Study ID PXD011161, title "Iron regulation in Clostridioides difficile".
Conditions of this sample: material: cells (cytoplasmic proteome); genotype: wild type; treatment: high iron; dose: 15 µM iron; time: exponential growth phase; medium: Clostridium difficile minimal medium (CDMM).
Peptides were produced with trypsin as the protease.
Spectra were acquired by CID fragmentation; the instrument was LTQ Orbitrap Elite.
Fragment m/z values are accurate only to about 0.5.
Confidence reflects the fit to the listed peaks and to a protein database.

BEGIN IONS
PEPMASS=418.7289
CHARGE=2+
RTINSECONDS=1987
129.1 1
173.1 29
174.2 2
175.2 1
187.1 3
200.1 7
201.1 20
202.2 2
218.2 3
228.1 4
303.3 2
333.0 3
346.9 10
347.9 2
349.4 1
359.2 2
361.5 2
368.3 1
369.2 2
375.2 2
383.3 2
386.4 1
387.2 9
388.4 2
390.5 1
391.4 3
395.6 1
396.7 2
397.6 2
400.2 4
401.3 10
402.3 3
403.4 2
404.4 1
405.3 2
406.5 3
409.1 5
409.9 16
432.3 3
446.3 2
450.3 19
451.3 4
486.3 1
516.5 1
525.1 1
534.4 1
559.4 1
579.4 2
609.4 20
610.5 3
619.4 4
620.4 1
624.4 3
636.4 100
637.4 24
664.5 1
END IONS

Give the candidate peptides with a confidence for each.
TVGFVDAK
Assignment confidence: near certain

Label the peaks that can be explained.
173.1 is a2, 200.1 is y2-H2O, 201.1 is b2, 218.2 is y2, 387.2 is b4-H2O, 409.9 is prec-H2O++, 432.3 is y4, 579.4 is y5, 636.4 is y6, 637.4 is y6 isotope